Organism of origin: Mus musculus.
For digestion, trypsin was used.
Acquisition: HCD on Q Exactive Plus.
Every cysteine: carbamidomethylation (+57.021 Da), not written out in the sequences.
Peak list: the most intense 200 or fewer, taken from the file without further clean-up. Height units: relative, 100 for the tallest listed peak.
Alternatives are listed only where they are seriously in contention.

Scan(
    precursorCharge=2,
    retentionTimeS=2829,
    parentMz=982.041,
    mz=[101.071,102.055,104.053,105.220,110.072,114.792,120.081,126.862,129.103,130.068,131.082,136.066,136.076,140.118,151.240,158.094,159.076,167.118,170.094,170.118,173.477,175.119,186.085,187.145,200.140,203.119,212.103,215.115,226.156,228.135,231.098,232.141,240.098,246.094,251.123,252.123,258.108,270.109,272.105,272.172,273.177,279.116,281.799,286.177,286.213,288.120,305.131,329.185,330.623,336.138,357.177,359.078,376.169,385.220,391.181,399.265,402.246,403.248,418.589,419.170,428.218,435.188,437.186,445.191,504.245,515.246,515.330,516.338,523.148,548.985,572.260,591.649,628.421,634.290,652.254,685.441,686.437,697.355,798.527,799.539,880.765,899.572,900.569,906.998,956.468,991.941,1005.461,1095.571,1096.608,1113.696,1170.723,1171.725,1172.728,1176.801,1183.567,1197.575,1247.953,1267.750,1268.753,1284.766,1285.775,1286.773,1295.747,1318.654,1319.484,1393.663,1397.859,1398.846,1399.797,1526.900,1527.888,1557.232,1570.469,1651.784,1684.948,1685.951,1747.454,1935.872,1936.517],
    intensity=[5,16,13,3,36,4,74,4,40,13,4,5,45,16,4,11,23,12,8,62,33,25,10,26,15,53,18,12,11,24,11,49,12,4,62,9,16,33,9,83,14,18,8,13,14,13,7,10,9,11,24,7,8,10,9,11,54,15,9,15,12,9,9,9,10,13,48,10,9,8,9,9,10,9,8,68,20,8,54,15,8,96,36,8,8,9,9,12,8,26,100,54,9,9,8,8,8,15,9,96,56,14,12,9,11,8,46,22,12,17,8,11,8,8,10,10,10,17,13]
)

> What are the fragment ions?
y1 175.119; y2 232.141; y4 402.246; y5 515.330; y6 628.421; y7 685.441; y8 798.527; y9 899.572; y10 1113.696; y11 1170.723; y12 1284.766; y13 1397.859; y14 1526.900; y16 1684.948; b2 279.116; b3 336.138; b4 437.186; y1-NH3 158.094; y2-NH3 215.115; y4-NH3 385.220; y12-NH3 1267.750; b4-H2O 419.170; b12-NH3 1318.654; a2 251.123; internal-GT-CO 131.082; internal-GT 159.076; internal-LN-CO 200.140; internal-LN 228.135; internal-TE 231.098; internal-GTE-H2O 270.109; internal-GTE 288.120; internal-ELN 357.177; imm E 102.055; imm M 104.053; imm F 120.081; y4+i 403.248; y5+i 516.338; y9+i 900.569; y11+i 1171.725; y11+2i 1172.728; y12-NH3+i 1268.753; y12+i 1285.775; y12+2i 1286.773; y16+i 1685.951

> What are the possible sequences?
FMGTELNGK[hydroxyisobutyryl]TLGILGLGR
ID confidence: highly likely

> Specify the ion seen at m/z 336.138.
m/z 336.138 is b3: the first 3 residues (FMG), charge 1+.

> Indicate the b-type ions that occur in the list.
b2, b3 and b4.

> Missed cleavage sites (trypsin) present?
Zero missed sites.

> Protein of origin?
D-3-phosphoglycerate dehydrogenase (Phgdh, Q61753), residues 138 to 155; it is shared, with other genes numbering 1.